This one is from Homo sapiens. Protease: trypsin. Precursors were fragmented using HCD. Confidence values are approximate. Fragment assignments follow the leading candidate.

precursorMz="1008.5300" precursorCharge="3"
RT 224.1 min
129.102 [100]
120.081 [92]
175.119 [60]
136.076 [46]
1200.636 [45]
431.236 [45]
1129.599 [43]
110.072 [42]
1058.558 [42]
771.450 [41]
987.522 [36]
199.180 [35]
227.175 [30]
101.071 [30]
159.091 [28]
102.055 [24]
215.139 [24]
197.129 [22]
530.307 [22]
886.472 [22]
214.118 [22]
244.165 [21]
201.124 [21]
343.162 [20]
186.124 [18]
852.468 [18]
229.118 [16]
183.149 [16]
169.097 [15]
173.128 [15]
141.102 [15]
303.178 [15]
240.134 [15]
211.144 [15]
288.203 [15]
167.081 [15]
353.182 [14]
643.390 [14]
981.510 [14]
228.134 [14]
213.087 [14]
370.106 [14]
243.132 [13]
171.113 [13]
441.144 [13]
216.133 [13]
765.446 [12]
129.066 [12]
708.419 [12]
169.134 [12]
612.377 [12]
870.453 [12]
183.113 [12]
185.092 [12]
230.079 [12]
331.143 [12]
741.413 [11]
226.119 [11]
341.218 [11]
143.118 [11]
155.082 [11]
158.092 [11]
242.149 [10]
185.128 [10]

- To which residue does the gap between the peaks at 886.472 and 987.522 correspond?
  Between the peaks lies a gap of 101.050, matching threonine (T), for which the residue mass is 101.048.

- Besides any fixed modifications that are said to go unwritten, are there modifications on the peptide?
  No modifications to list.

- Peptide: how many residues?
  27 residues in total.

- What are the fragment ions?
  175.119 y1 +R | 303.178 y2 +Q | 431.236 y3 +Q | 530.307 y4 +V | 643.390 y5 +L | 771.450 y6 +Q | 886.472 y7 +D | 987.522 y8 +T | 1058.558 y9 +A | 1129.599 y10 +A | 1200.636 y11 +A | 243.132 b2 +EL | 612.377 b5 +QKL | 741.413 b6 +E | 870.453 b7 +E | 158.092 y1-NH3 | 353.182 b3-H2O | 102.055 a1 | 215.139 a2 | 214.118 int. AAA | 341.218 int. QLV | 343.162 int. EVN | 101.071 immonium Q

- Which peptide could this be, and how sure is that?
  ELQKLEEGEVNVLDNLAAATDQLVQQR
Est. probability: 0.99

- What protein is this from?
  E3 ubiquitin-protein ligase TRIM22 (TRIM22, Q8IYM9), residues 201 to 227.

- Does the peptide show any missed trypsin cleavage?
  The enzyme failed to cut after K4, giving a count of 1.